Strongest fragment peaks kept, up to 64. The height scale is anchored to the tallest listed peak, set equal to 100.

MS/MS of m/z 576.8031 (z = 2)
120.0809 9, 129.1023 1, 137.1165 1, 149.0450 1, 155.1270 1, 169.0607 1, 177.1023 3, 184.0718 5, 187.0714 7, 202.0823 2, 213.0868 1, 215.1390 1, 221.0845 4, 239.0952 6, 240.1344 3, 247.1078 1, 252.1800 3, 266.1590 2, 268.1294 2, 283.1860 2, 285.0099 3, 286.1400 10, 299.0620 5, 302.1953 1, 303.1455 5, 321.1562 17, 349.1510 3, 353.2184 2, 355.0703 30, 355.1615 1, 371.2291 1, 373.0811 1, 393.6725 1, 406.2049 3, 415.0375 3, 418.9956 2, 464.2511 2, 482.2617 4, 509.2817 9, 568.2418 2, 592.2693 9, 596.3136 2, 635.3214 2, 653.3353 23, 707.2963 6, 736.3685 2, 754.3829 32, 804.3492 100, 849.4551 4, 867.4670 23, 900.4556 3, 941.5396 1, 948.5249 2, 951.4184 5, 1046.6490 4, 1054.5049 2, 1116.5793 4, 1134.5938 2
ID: EGVLTGSPEQK(+8.01), high, 99%
Modifications: a heavy SILAC label on K11
Molecular formula: C42[13C]6H81N11[15N]2O19
Monoisotopic mass: 1151.5914 Da
Precursor error: +0.2 ppm
Intensity explained: 34%
Bonds covered: 8 of 10
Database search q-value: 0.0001
Protein match: Stalled ribosome sensor GCN1 (GCN1, Q92616)
Protein positions: 2270-2280
Taxon: Homo sapiens
Order not fixed by the main ion series: E1-G2, P8-E9
Assignments:
120.0809 9 <n/a>, 129.1023 1 <n/a>, 137.1165 1 <y1-H2O>, 149.0450 1 <n/a>, 155.1270 1 <y1>, 169.0607 1 <b2-H2O>, 177.1023 3 <n/a>, 184.0718 5 <n/a>, 187.0714 7 <b2>, 202.0823 2 <n/a>, 213.0868 1 <n/a>, 215.1390 1 <n/a>, 221.0845 4 <n/a>, 239.0952 6 <n/a>, 240.1344 3 <n/a>, 247.1078 1 <n/a>, 252.1800 3 <n/a>, 266.1590 2 <y2-NH3>, 268.1294 2 <b3-H2O>, 283.1860 2 <y2>, 285.0099 3 <n/a>, 286.1400 10 <b3>, 299.0620 5 <n/a>, 302.1953 1 <n/a>, 303.1455 5 <n/a>, 321.1562 17 <n/a>, 349.1510 3 <n/a>, 353.2184 2 <n/a>, 355.0703 30 <n/a>, 355.1615 1 <internal PEQ>, 371.2291 1 <internal GVLT>, 373.0811 1 <n/a>, 393.6725 1 <n/a>, 406.2049 3 <n/a>, 415.0375 3 <n/a>, 418.9956 2 <n/a>, 464.2511 2 <n/a>, 482.2617 4 <b5-H2O>, 509.2817 9 <y4>, 568.2418 2 <n/a>, 592.2693 9 <n/a>, 596.3136 2 <y5>, 635.3214 2 <y6-H2O>, 653.3353 23 <y6>, 707.2963 6 <n/a>, 736.3685 2 <y7-H2O>, 754.3829 32 <y7>, 804.3492 100 <n/a>, 849.4551 4 <y8-H2O>, 867.4670 23 <y8>, 900.4556 3 <n/a>, 941.5396 1 <n/a>, 948.5249 2 <y9-H2O>, 951.4184 5 <n/a>, 1046.6490 4 <n/a>, 1054.5049 2 <n/a>, 1116.5793 4 <n/a>, 1134.5938 2 <n/a>

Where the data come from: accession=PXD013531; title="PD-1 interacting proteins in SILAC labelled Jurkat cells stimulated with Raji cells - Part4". Biological source: Homo sapiens. The sample: strain: Jurkat T cells with heavy-labelled Raji B cells; material: PD-1-OST affinity-purified complexes from cell lysate; extract: Strep-Tactin affinity purification. Peptides were produced with trypsin as the protease. MS used: Orbitrap Fusion Lumos. The peak lists were processed by MaxQuant, which moves fragments of known charge to their 1+ m/z.